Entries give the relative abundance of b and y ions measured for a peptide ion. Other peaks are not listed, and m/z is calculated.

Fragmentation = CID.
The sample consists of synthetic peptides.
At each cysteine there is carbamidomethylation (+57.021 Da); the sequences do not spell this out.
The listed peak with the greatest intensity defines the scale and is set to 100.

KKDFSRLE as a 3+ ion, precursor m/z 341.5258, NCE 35
148.060 [67%] "y1"
261.145 [22%] "y2"
303.666 [22%] "b5^2+"
326.177 [100%] "y5^2+"
417.246 [56%] "y3"
438.259 [11%] "b7^2+"
447.738 [78%] "y7^2+"
504.278 [56%] "y4"
651.346 [11%] "y5"

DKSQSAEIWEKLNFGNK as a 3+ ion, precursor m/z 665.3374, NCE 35
244.129 [4%] "b2"
318.177 [2%] "y3"
331.161 [1%] "b3"
410.737 [4%] "y7^2+"
465.246 [4%] "y4"
475.259 [1%] "y8^2+"
568.298 [7%] "y9^2+"
579.289 [8%] "y5"
587.772 [1%] "b10^2+"
617.289 [2%] "b6"
624.840 [8%] "y10^2+"
689.362 [3%] "y11^2+"
692.373 [11%] "y6"
708.362 [2%] "b12^2+"
724.880 [6%] "y12^2+"
746.332 [5%] "b7"
765.383 [1%] "b13^2+"
768.396 [19%] "y13^2+"
820.468 [9%] "y7"
832.426 [15%] "y14^2+"
838.918 [2%] "b14^2+"
859.416 [8%] "b8"
867.428 [15%] "b15^2+"
875.942 [100%] "y15^2+"
924.450 [6%] "b16^2+"
949.510 [6%] "y8"
1045.495 [2%] "b9"
1135.589 [5%] "y9"
1174.537 [3%] "b10"
1248.674 [1%] "y10"

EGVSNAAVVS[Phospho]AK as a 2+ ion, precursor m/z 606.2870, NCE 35
187.071 [1%] "b2"
218.150 [1%] "y2"
286.140 [3%] "b3"
327.665 [1%] "y6^2+"
373.172 [2%] "b4"
385.148 [34%] "y3"
463.721 [5%] "y9^2+"
484.217 [22%] "y4"
487.215 [3%] "b5"
513.255 [100%] "y10^2+"
583.285 [24%] "y5"
629.289 [1%] "b7"
654.322 [18%] "y6"
725.359 [13%] "y7"
728.357 [3%] "b8"
827.426 [10%] "b9"
839.402 [8%] "y8"
926.434 [13%] "y9"
1025.503 [1%] "y10"
1065.461 [3%] "b11"
1082.524 [1%] "y11"

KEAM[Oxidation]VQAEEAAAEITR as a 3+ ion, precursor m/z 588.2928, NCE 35
175.119 [8%] "y1"
258.145 [2%] "b2"
276.167 [27%] "y2"
288.147 [2%] "b5^2+"
295.169 [1%] "y5^2+"
329.182 [5%] "b3"
330.687 [9%] "y6^2+"
352.176 [4%] "b6^2+"
366.206 [6%] "y7^2+"
387.694 [4%] "b7^2+"
389.251 [56%] "y3"
430.727 [4%] "y8^2+"
452.216 [12%] "b8^2+"
476.217 [10%] "b4"
495.249 [4%] "y9^2+"
516.737 [43%] "b9^2+"
518.293 [87%] "y4"
530.767 [7%] "y10^2+"
552.255 [75%] "b10^2+"
575.286 [21%] "b5"
623.293 [100%] "b12^2+"
644.331 [3%] "y12^2+"
660.367 [73%] "y6"
687.814 [86%] "b13^2+"
703.344 [10%] "b6"
717.848 [3%] "y13^2+"
731.405 [33%] "y7"
744.356 [77%] "b14^2+"
753.367 [5%] "y14^2+"
774.381 [10%] "b7"
794.880 [61%] "b15^2+"
817.888 [7%] "y15^2+"
860.447 [13%] "y8"
903.424 [7%] "b8"
989.490 [3%] "y9"
1032.467 [6%] "b9"
1060.527 [3%] "y10"
1103.504 [3%] "b10"
1174.541 [2%] "b11"

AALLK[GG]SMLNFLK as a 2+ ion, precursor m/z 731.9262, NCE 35
256.166 [13%] "b3"
260.197 [6%] "y2"
369.250 [9%] "b4"
407.265 [15%] "y3"
521.308 [35%] "y4"
547.805 [18%] "y8^2+"
602.331 [2%] "b10^2+"
604.347 [62%] "y9^2+"
611.388 [46%] "b5"
634.392 [19%] "y5"
658.873 [1%] "b11^2+"
660.889 [73%] "y10^2+"
696.408 [5%] "y11^2+"
698.420 [12%] "b6"
765.433 [20%] "y6"
829.460 [10%] "b7"
852.465 [100%] "y7"
942.544 [24%] "b8"
1056.587 [10%] "b9"
1094.603 [52%] "y8"
1203.655 [11%] "b10"
1207.687 [10%] "y9"
1316.740 [20%] "b11"
1320.771 [1%] "y10"

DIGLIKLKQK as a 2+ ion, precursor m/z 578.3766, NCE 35
229.118 [6%] "b2"
275.171 [6%] "y2"
286.140 [18%] "b3"
399.224 [24%] "b4"
403.266 [8%] "y3"
435.810 [12%] "y7^2+"
441.295 [4%] "b8^2+"
464.321 [78%] "y8^2+"
505.324 [14%] "b9^2+"
512.308 [45%] "b5"
516.350 [22%] "y4"
520.863 [100%] "y9^2+"
644.445 [24%] "y5"
753.487 [12%] "b7"
757.529 [37%] "y6"
881.582 [18%] "b8"
927.635 [18%] "y8"
1009.640 [8%] "b9"

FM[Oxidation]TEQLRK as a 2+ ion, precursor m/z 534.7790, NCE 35
295.111 [19%] "b2"
303.214 [12%] "y2"
387.727 [12%] "y6^2+"
416.298 [12%] "y3"
461.726 [19%] "b7^2+"
544.357 [25%] "y4"
673.399 [19%] "y5"
774.447 [100%] "y6"
922.445 [12%] "b7"

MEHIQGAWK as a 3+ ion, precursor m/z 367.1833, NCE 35
147.113 [3%] "y1"
261.090 [1%] "b2"
295.158 [3%] "y5^2+"
320.150 [9%] "b5^2+"
333.192 [3%] "y2"
351.700 [100%] "y6^2+"
398.149 [9%] "b3"
404.229 [1%] "y3"
420.230 [10%] "y7^2+"
461.251 [26%] "y4"
484.751 [53%] "y8^2+"
511.233 [5%] "b4"
589.309 [4%] "y5"
702.393 [3%] "y6"
767.350 [2%] "b7"

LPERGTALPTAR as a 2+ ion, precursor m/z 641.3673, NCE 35
211.144 [3%] "b2"
246.156 [3%] "y2"
340.187 [4%] "b3"
347.204 [3%] "y3"
363.201 [1%] "b7^2+"
365.216 [2%] "y7^2+"
393.727 [1%] "y8^2+"
419.743 [2%] "b8^2+"
444.257 [26%] "y4"
468.269 [5%] "b9^2+"
471.778 [100%] "y9^2+"
496.288 [26%] "b4"
518.793 [6%] "b10^2+"
536.299 [17%] "y10^2+"
553.309 [5%] "b5"
554.311 [7%] "b11^2+"
557.341 [14%] "y5"
584.825 [16%] "y11^2+"
628.378 [16%] "y6"
654.357 [3%] "b6"
725.394 [14%] "b7"
729.425 [11%] "y7"
786.447 [67%] "y8"
838.478 [71%] "b8"
1036.579 [10%] "b10"
1107.616 [34%] "b11"